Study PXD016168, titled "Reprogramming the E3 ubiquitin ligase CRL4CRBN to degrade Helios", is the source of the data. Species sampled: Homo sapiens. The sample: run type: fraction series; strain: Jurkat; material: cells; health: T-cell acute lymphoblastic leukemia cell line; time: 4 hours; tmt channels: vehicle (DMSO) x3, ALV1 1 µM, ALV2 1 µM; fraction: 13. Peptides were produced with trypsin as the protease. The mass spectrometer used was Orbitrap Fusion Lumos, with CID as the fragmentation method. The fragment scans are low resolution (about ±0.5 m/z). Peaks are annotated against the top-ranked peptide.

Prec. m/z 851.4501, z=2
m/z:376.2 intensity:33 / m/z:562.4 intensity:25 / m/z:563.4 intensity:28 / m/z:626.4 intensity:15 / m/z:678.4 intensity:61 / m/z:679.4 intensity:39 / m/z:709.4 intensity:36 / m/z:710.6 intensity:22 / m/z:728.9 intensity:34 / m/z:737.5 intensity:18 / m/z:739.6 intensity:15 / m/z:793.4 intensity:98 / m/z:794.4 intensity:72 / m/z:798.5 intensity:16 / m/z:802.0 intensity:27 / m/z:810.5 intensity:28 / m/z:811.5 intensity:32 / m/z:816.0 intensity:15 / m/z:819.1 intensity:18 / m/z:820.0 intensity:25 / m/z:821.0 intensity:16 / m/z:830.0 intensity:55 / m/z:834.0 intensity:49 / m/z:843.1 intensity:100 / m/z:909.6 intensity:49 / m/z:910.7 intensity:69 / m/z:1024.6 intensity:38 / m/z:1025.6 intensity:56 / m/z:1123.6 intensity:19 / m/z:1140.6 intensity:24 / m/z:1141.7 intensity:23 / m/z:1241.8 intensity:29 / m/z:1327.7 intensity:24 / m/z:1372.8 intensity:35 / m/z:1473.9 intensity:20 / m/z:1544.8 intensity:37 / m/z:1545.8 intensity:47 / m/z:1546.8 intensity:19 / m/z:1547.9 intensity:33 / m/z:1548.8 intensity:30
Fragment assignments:
  376.2 y1
  562.4 y2
  709.4 y3
  810.5 y4
  909.6 y5
  1024.6 y6
  563.4 b3
  678.4 b4
  793.4 b5
  1140.6 b8
  1123.6 b8-NH3
Best hit: [TMT6plex]-TMTDDVTFWK[TMT6plex], high
Modifications: a TMT 6/10/11-plex tag on the N-terminus and a TMT 6/10/11-plex tag on K10
Elemental formula: C72[13C]8H122N14[15N]2O22S
Calculated mass: 1700.8849 Da
Precursor error: +0.4 ppm
Intensity explained: 31%
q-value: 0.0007
Source protein: Clathrin heavy chain 1 (CLTC, Q00610)
Residues: 103-112
Organism: Homo sapiens
Specificity: one end was not made by the enzyme